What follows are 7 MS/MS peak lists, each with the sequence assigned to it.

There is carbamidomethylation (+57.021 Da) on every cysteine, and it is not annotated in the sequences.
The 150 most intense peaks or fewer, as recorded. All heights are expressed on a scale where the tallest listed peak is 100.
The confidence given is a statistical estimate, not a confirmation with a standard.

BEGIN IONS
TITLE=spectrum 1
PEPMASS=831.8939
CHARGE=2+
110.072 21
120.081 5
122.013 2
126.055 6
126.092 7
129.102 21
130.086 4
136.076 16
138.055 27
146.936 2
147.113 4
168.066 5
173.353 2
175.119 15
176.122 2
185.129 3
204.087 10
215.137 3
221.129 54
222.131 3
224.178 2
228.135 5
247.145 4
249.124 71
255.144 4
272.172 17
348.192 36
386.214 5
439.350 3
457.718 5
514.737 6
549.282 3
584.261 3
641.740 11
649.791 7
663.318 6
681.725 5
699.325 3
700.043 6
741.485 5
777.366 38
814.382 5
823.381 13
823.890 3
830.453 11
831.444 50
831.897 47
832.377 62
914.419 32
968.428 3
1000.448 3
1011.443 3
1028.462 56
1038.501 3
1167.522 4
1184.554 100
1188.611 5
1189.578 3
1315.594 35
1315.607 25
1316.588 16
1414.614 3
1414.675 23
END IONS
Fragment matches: 1184.554 [y_10] | 249.124 [b_2] | 1028.462 [y_8] | 221.129 [a_2] | 831.897 [prec^2] | 777.366 [y_6] | 348.192 [b_3] | 1315.594 [y_11] | 914.419 [y_7] | 1414.675 [y_12] | 110.072 [imm(H)] | 272.172 [y_2] | 1316.588 [y_11 iso1] | 136.076 [imm(Y)] | 175.119 [y_1] | 823.381 [prec-17^2] | 649.791 [y_11-17^2] | 514.737 [y_8^2] | 663.318 [y_5] | 120.081 [imm(F)] | 386.214 [y_3] | 457.718 [y_7^2] | 1167.522 [y_10-17] | 255.144 [y_2-17] | 247.145 [int. FV] | 1011.443 [y_8-17] | 222.131 [a_2 iso1] | 823.890 [prec-17^2 iso1] | 584.261 [y_10-17^2] | 549.282 [y_4] | 699.325 [y_12-17^2] | 176.122 [y_1 iso1]
Candidates:
1. TFVMGVNHNNYNPR (confidence 0.99)
Elemental formula: C72H107N23O21S; Precursor mass error: -0.0 ppm; Protein's organism: Trypanosoma brucei

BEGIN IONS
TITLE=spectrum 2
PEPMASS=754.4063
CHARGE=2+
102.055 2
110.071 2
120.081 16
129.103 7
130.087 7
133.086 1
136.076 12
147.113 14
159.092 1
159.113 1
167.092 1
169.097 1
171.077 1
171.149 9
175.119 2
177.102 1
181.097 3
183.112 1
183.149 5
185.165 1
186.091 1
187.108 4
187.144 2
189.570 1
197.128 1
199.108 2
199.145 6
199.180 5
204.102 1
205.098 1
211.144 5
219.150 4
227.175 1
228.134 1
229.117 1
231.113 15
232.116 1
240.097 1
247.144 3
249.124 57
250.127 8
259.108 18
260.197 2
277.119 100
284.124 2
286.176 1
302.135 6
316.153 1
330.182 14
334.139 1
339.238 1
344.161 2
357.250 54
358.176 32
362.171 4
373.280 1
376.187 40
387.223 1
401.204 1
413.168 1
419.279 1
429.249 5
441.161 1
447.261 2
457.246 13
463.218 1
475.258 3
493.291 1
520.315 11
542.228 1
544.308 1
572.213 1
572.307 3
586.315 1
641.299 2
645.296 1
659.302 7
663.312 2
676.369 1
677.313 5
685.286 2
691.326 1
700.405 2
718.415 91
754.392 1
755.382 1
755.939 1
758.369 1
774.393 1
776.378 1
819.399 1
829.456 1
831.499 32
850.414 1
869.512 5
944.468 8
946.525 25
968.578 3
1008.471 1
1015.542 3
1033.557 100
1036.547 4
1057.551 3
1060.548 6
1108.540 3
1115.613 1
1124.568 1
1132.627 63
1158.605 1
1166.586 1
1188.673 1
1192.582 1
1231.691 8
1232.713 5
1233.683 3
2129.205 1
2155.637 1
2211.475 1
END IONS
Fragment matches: 277.119 [b_2] | 1033.557 [y_9] | 718.415 [y_6] | 1132.627 [y_10] | 249.124 [a_2] | 357.250 [y_3] | 376.187 [b_3] | 831.499 [y_7] | 358.176 [b_3-18] | 946.525 [y_8] | 259.108 [b_2-18] | 120.081 [imm(F)] | 147.113 [y_1] | 457.246 [b_4-18] | 136.076 [imm(Y)] | 520.315 [y_4] | 171.149 [int. VV-28] | 1231.691 [y_11] | 250.127 [a_2 iso1] | 129.103 [y_1-18] | 130.087 [y_1-17] | 659.302 [b_6-18] | 199.145 [int. VV] | 302.135 [int. VSD] | 677.313 [b_6] | 183.149 [int. IP-28] | 211.144 [int. IP] | 362.171 [int. PTY] | 187.108 [int. VS] | 219.150 [int. FV-28] | 181.097 [int. PT-18] | 572.307 [int. PTYPI] | 1015.542 [y_9-18] | 247.144 [int. FV] | 475.258 [b_4] | 199.108 [int. PT] | 102.055 [a_1] | 260.197 [y_2] | 447.261 [a_4] | 344.161 [int. PTY-18] | 284.124 [int. VSD-18] | 700.405 [y_6-18] | 339.238 [y_3-18] | 286.176 [int. VVS] | 401.204 [int. VVSD] | 316.153 [int. SDI] | 229.117 [int. DI] | 169.097 [int. VS-18] | 159.113 [int. VS-28]
Candidates:
1. EFVVSDIPTYPIK (confidence 0.99)
Elemental formula: C72H110N14O21; Precursor mass error: +0.7 ppm; Protein's organism: Trypanosoma brucei

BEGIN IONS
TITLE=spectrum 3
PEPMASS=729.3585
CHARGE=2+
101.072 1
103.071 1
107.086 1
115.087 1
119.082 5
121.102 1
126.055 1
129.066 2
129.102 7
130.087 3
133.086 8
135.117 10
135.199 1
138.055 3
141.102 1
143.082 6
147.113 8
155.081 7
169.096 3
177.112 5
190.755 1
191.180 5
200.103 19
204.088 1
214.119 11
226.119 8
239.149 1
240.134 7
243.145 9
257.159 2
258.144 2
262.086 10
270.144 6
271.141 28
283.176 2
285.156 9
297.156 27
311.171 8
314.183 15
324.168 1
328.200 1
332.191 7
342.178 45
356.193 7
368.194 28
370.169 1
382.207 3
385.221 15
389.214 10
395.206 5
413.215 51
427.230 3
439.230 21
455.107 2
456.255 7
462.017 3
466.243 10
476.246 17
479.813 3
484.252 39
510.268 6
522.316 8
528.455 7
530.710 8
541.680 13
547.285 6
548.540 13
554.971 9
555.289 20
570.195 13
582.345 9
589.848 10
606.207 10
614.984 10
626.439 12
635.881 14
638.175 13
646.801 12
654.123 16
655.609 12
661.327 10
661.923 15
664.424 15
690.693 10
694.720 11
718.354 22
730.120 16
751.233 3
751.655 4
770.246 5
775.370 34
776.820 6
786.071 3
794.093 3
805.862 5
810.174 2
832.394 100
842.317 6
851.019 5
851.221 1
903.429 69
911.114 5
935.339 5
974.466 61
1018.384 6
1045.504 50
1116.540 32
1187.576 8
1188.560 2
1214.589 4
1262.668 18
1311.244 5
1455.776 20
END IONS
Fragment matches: 413.215 [y_3] | 1045.504 [b_9] | 342.178 [b_6-17^2] | 368.194 [b_3-17] | 439.230 [b_4-17] | 385.221 [b_3] | 147.113 [y_1] | 129.102 [y_1-18] | 456.255 [b_4] | 395.206 [y_3-18] | 130.087 [y_1-17] | 239.149 [b_2-17]
Candidates:
1. RVEAMLTEDEHK (confidence 0.85)
Elemental formula: C60H100N18O22S; Precursor mass error: +3.0 ppm; Protein's organism: Trypanosoma brucei

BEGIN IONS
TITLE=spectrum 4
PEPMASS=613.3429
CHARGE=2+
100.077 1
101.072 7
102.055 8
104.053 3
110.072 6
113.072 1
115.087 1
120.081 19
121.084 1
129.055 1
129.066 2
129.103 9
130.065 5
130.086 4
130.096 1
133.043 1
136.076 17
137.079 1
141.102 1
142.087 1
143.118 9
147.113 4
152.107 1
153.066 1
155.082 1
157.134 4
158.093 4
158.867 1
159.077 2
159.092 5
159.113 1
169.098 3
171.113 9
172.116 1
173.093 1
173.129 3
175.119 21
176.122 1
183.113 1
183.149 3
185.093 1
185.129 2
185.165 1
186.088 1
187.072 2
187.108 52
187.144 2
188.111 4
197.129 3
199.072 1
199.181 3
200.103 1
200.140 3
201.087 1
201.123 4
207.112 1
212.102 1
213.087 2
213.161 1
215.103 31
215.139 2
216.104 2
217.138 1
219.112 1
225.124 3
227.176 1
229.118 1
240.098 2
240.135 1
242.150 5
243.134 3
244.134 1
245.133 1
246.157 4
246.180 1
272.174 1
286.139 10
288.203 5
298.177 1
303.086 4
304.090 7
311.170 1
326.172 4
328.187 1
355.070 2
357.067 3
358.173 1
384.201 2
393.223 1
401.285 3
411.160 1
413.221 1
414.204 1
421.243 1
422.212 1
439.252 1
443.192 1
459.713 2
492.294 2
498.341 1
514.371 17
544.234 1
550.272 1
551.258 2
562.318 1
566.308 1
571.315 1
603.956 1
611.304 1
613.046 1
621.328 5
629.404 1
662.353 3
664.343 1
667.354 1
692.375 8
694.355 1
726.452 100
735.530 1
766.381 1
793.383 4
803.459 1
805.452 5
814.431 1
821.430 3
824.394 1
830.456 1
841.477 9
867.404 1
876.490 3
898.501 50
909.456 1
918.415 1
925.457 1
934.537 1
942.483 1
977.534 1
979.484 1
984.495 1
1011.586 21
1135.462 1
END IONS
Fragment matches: 726.452 [y_6] | 187.108 [a_2] | 898.501 [y_8] | 215.103 [b_2] | 1011.586 [y_9] | 175.119 [y_1] | 514.371 [y_4] | 286.139 [int. IGD] | 171.113 [int. IG] | 143.118 [int. IG-28] | 841.477 [y_7] | 288.203 [y_2] | 158.093 [y_1-17] | 326.172 [int. PDL] | 201.123 [int. DL-28] | 188.111 [a_2 iso1] | 199.181 [int. LL-28] | 401.285 [y_3] | 213.087 [int. DP] | 216.104 [b_2 iso1] | 328.187 [b_3] | 229.118 [int. DL] | 172.116 [int. IG iso1] | 185.165 [int. VI-28] | 213.161 [int. VI] | 629.404 [y_5] | 176.122 [y_1 iso1] | 227.176 [int. LL] | 421.243 [y_7^2] | 185.093 [int. DP-28]
Candidates:
1. DVIGDPDLLLR (confidence 0.99)
Elemental formula: C54H92N14O18; Precursor mass error: -0.1 ppm; Protein's organism: Trypanosoma brucei

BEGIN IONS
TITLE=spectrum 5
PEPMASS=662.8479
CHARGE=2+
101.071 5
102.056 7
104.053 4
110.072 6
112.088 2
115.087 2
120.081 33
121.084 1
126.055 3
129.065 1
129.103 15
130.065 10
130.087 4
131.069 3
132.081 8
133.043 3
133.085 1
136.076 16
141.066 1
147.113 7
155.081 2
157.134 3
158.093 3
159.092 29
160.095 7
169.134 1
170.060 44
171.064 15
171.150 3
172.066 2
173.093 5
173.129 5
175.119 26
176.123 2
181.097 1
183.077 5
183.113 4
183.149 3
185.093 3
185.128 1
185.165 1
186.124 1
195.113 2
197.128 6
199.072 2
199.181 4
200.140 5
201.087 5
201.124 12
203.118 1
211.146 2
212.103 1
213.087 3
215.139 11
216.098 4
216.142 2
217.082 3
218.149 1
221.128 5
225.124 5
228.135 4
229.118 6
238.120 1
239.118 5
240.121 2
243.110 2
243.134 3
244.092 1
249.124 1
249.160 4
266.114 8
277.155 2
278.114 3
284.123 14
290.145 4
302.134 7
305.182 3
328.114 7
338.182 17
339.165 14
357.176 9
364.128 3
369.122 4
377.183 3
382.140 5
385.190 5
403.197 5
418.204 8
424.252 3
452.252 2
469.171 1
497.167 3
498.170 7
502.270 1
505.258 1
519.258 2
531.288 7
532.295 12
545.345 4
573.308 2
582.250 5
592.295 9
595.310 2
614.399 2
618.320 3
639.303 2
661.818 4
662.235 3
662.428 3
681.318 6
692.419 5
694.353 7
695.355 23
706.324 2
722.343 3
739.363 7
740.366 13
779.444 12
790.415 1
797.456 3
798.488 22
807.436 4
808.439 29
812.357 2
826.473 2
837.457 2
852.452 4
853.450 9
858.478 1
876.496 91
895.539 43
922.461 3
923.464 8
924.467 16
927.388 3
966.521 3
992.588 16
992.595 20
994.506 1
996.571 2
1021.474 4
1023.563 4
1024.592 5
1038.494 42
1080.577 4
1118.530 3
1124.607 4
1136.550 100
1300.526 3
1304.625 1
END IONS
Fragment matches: 876.496 [y_8] | 120.081 [imm(F)] | 175.119 [y_1] | 284.123 [b_3-18] | 779.444 [y_7] | 102.056 [a_1] | 302.134 [b_3] | 201.087 [b_2] | 173.093 [a_2] | 403.197 [int. PSFA] | 692.419 [y_6] | 183.077 [b_2-18] | 1023.563 [y_9] | 545.345 [y_5] | 1124.607 [y_10] | 158.093 [y_1-17] | 176.123 [y_1 iso1] | 112.088 [imm(R-17)] | 121.084 [imm(F) iso1] | 502.270 [int. PSFAV] | 858.478 [y_8-18]
Candidates:
1. EATFPSFAVVTR (confidence 0.99)
Elemental formula: C61H93N15O18; Precursor mass error: -0.8 ppm

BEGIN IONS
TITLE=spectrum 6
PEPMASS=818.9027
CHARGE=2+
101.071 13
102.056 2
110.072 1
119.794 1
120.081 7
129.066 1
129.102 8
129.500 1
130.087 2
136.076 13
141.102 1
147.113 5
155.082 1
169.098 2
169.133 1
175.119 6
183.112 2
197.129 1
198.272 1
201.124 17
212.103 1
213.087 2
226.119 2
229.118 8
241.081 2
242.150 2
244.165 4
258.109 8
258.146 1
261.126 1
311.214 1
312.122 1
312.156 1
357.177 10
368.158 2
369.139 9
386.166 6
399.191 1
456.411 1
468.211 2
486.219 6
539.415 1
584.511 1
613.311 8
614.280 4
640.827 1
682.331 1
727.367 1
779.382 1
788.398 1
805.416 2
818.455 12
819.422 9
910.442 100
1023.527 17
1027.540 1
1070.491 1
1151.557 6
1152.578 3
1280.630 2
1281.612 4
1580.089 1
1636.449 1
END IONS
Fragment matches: 910.442 [y_7] | 1023.527 [y_8] | 201.124 [a_2] | 136.076 [imm(Y)] | 101.071 [imm(Q)] | 357.177 [b_3] | 613.311 [y_4] | 258.109 [int. QE] | 229.118 [b_2] | 120.081 [imm(F)] | 175.119 [y_1] | 386.166 [int. QEQ] | 486.219 [b_4] | 614.280 [b_5] | 368.158 [int. QEQ-18] | 169.098 [int. PA] | 1280.630 [y_10] | 242.150 [int. IQ] | 102.056 [imm(E)] | 468.211 [b_4-18] | 727.367 [b_6] | 141.102 [int. PA-28]
Candidates:
1. DIQEQIPAEYFQR (confidence 0.99)
Elemental formula: C73H109N19O24; Precursor mass error: +1.0 ppm; Protein's organism: Trypanosoma brucei

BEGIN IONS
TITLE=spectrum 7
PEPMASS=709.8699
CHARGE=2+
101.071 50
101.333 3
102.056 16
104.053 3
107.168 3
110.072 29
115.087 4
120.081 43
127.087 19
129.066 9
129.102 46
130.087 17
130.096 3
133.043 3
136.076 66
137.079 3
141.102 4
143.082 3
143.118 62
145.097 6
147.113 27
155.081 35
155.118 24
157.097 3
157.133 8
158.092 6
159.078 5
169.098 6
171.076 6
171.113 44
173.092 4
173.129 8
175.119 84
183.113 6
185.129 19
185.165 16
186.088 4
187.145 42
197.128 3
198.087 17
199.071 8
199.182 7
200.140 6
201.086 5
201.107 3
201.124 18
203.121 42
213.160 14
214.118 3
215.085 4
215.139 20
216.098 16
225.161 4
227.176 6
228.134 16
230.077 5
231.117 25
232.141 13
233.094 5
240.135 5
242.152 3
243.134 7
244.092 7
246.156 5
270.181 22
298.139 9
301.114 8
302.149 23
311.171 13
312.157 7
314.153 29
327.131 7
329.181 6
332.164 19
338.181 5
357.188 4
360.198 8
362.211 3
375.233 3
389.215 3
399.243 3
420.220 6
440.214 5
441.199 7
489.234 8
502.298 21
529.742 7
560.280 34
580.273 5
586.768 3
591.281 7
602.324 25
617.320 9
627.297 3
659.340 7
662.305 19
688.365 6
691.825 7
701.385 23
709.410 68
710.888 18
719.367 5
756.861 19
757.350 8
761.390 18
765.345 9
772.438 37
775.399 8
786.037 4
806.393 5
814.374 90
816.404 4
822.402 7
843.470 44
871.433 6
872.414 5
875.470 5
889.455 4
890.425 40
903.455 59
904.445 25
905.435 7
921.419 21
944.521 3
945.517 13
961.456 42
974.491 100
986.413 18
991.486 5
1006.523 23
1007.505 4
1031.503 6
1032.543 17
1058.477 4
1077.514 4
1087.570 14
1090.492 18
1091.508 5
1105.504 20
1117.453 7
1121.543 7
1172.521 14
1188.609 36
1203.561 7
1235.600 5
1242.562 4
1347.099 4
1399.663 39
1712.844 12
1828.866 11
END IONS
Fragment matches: 974.491 [y_9] | 175.119 [y_1] | 903.455 [y_8] | 101.071 [imm(Q)] | 203.121 [a_2] | 1188.609 [y_11] | 314.153 [b_3-18] | 231.117 [b_2] | 502.298 [y_4] | 332.164 [b_3] | 1087.570 [y_10] | 617.320 [y_5] | 158.092 [y_1-17] | 688.365 [y_6] | 104.053 [imm(M)] | 389.215 [y_3]
Candidates:
1. VMTIASQADIVDR (confidence 0.99)
Elemental formula: C59H103N17O21S; Precursor mass error: +1.2 ppm; Protein's organism: Trypanosoma brucei

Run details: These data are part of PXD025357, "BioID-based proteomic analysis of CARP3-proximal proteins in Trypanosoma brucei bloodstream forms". The sample is from Trypanosoma brucei. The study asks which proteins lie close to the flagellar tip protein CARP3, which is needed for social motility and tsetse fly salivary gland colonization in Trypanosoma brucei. The proteins had been digested by trypsin. Instrument of acquisition: Q Exactive. The software merged each recognised isotope cluster into one peak at charge 1.